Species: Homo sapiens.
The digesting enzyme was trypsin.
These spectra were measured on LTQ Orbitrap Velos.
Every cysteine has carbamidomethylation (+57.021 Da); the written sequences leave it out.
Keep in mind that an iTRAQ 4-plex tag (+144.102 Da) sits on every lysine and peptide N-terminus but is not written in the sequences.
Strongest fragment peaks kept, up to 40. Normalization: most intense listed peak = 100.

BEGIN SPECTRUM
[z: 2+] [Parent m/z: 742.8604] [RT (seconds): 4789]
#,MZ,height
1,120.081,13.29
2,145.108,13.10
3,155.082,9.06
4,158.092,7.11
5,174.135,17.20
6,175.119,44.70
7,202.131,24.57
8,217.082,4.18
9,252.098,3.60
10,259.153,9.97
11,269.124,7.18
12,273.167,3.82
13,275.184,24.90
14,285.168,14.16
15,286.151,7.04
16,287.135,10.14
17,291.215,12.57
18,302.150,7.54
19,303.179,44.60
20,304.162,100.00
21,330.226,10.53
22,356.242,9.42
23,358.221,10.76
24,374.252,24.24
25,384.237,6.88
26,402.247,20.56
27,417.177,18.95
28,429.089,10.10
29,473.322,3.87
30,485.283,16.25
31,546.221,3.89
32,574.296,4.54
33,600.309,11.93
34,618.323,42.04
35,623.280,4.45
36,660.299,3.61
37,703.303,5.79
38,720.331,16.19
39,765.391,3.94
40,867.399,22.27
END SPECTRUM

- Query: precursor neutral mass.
  In daltons, 1483.706, from (m/z − 1.00728) × 2.

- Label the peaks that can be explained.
  y1 at 175.119; y2 at 304.162; y5 at 623.280; y6 at 720.331; y7 at 867.399; b1 at 202.131; b2 at 303.179; b3 at 402.247; b5 at 618.323; b6 at 765.391; y1-NH3 at 158.092; y2-H2O at 286.151; y2-NH3 at 287.135; y6-NH3 at 703.303; b2-H2O at 285.168; b3-H2O at 384.237; b4-H2O at 485.283; b5-H2O at 600.309; a1 at 174.135; a2 at 275.184; a3 at 374.252; internal PG at 155.082; internal TD at 217.082; internal FPG at 302.150; internal DFPG at 417.177; internal PGFDE at 546.221; Imm-F at 120.081; whole tag at 145.108

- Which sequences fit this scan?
  * GTVTDFPGFDER - 0.99

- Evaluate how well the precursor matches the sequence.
  That is an error of -0.2 ppm, since the calculated m/z is 742.8605.

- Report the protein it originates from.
  Annexin A5 (ANXA5, P08758), residues 7 to 18.

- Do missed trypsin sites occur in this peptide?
  No missed sites.

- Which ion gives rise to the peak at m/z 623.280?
  The signal at m/z 623.280 is annotated y5: the last 5 residues (GFDER), charge 1+.